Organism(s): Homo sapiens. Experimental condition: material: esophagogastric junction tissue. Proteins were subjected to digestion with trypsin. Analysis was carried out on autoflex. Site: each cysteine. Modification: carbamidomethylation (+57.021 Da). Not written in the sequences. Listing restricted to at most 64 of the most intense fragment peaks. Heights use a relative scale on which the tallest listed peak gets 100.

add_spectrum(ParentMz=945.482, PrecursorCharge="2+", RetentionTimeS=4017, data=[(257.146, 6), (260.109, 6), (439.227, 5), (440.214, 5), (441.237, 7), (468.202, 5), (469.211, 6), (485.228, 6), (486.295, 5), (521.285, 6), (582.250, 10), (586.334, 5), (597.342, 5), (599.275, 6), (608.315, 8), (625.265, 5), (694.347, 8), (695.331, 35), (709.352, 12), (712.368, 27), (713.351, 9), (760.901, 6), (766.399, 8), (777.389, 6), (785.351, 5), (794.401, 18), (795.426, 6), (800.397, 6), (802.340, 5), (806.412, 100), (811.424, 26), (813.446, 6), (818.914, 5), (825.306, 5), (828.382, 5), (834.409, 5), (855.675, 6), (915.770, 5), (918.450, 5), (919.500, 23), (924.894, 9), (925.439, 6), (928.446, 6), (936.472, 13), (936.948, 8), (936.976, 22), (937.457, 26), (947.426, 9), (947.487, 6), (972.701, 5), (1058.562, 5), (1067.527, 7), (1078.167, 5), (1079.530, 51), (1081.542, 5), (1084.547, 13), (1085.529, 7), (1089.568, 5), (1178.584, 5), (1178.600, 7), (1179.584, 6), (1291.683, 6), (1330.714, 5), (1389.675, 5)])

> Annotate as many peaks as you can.
468.202 -> b4-NH3 | 485.228 -> b4 | 521.285 -> y4 | 582.250 -> b5-NH3 | 599.275 -> b5 | 608.315 -> y5 | 694.347 -> b6-H2O | 695.331 -> b6-NH3 | 709.352 -> y6 | 712.368 -> b6 | 794.401 -> b7-NH3 | 806.412 -> y7 | 811.424 -> b7 | 919.500 -> y8 | 936.472 -> precursor-H2O 2+ | 936.976 -> precursor-NH3 2+ | 1067.527 -> b9-NH3 | 1079.530 -> y9 | 1084.547 -> b9 | 1178.600 -> y10 | 1291.683 -> y11

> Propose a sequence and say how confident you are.
QENLNLVCIPTSFQAR (0.99)

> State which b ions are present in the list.
b4, b5, b6, b7 and b9.

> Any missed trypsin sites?
No site was missed.

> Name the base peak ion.
m/z: 806.412 | Ion: y7 | Description: the last 7 residues (PTSFQAR), charge 1+

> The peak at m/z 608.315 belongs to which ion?
Peak m/z 608.315 -> y5: the last 5 residues (SFQAR), charge 1+.